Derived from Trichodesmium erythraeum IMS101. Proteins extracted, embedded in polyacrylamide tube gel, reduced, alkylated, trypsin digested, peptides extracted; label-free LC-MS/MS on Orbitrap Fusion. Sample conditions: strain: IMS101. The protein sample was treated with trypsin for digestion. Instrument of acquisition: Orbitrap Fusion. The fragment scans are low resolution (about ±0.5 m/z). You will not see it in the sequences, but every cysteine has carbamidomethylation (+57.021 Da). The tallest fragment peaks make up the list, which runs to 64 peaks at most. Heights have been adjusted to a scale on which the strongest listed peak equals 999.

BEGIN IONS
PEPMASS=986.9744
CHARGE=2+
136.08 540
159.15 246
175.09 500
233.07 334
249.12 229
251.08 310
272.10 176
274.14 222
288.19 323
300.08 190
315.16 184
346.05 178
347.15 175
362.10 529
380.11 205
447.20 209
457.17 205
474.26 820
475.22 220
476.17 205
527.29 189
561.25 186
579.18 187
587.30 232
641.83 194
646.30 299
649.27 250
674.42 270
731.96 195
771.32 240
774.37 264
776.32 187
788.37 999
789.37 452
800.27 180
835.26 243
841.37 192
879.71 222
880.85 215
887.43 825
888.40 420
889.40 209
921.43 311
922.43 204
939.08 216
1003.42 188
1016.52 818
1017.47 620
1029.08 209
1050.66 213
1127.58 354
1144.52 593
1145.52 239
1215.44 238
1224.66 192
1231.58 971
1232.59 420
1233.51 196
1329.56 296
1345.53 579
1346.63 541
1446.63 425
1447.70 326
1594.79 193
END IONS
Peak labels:
mz,ion
175.09,y1 +R
288.19,y2 +L
474.26,y3 +W
587.30,y4 +I
674.42,y5 +S
788.37,y6 +N
887.43,y7 +V
1016.52,y8 +E
1144.52,y9 +Q
1231.58,y10 +S
1345.53,y11 +N
1446.63,y12 +T
251.08,b2 +YS
380.11,b3 +E
527.29,b4 +F
457.17,y3-NH3
771.32,y6-NH3
1127.58,y9-NH3
233.07,b2-H2O
362.10,b3-H2O
159.15,immonium W
475.22,y3 M+1
789.37,y6 M+1
888.40,y7 M+1
1017.47,y8 M+1
1145.52,y9 M+1
1232.59,y10 M+1
1346.63,y11 M+1
1447.70,y12 M+1
Putative peptide: YSEFTNSQEVNSIWLR
Match probability: 0.99
PTMs: none
Molecular formula: C88H129N23O29
Monoisotopic mass: 1971.9327 Da
Intensity explained: 63%
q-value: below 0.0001
Protein: DUF1092 family protein (Tery_4728, Q10VN5)
Residues: 44-59
Organism: Trichodesmium erythraeum
Precursor neutral mass: 1971.934 Da
Residues whose order the peaks leave open: Y1-S2